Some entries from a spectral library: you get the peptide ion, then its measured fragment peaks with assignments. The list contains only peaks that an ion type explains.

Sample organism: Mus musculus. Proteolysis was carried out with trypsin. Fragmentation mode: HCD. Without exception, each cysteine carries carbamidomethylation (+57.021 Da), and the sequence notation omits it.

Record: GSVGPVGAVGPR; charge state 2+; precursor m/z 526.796
117.066	89	a2
127.087	160	GP-CO internal
145.061	149	b2
155.081	279	GP internal
169.134	248	PV-CO internal
175.119	124	y1
197.128	167	PV internal
226.118	342	b3-H2O
254.150	117	VGP internal
255.144	82	y2-NH3
283.140	74	b4-H2O
301.150	91	b4
312.167	58	y3-NH3
329.193	174	y3
376.724	377	y8^2
405.235	119	y9^2
428.262	166	y4
499.298	122	y5
556.320	999	y6
655.389	272	y7
752.441	773	y8
809.463	994	y9
P(correct): 99%

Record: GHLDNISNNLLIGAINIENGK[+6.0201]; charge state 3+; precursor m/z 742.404
195.087	261	b2
242.149	734	IGA internal
284.196	271	LIG internal
299.171	326	AIN internal
324.196	449	y3
412.255	911	AINI internal
453.238	363	y4
483.225	493	b9^2
537.240	234	b5
539.766	355	b10^2
566.323	257	y5
650.325	437	b6
680.367	511	y6
793.450	294	y7
921.509	999	y9
965.441	756	b9
1034.592	573	y10
1078.526	498	b10
1191.606	219	b11
P(correct): 99%

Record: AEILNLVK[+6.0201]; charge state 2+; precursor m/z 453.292
102.056	550	imm E
135.123	168	y1-H2O
136.107	115	y1-NH3
153.133	209	y1
173.092	999	a2
201.087	639	b2
252.201	182	y2
327.203	97	NLV internal
341.218	522	ILN internal
365.286	118	y3
440.287	99	LNLV internal
479.329	256	y4
592.413	455	y5
705.497	439	y6
P(correct): 99%